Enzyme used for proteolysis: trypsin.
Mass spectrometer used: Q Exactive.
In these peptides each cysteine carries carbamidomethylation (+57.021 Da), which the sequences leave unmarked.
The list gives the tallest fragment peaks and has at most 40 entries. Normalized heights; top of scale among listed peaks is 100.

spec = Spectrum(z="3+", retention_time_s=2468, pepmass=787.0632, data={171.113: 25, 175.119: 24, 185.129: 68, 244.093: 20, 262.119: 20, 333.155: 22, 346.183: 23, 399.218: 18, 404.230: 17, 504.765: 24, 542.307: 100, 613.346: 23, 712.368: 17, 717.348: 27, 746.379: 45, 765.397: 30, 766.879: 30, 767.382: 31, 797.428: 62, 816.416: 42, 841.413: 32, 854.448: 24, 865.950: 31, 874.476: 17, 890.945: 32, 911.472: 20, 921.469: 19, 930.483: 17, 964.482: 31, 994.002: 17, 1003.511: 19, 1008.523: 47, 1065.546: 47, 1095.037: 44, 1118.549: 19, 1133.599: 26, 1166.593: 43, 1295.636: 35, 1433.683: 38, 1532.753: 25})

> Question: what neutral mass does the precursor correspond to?
2358.168 Da [(m/z − 1.00728) × 3].

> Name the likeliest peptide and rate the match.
{"AVGGFFVEEKETGPGGPSAPVGGGR": 0.99}

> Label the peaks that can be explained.
542.307 -> y6 | 797.428 -> y9 | 1065.546 -> y13 | 1008.523 -> y12 | 1095.037 -> y23^2 | 1166.593 -> y14 | 1295.636 -> y15 | 841.413 -> y18^2 | 890.945 -> y19^2 | 964.482 -> y20^2 | 171.113 -> b2 | 854.448 -> y10 | 504.765 -> y12^2 | 175.119 -> y1 | 613.346 -> y7 | 346.183 -> y4 | 911.472 -> y11 | 262.119 -> int GGF | 399.218 -> y9^2 | 712.368 -> y16^2

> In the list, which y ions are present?
y1, y4, y6, y7, y9, y10, y11, y12, y13, y14, y15, y16, y18, y19, y20 and y23.

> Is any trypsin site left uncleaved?
The missed-cleavage count is 1, with no cut after K10.

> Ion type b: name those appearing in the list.
b2.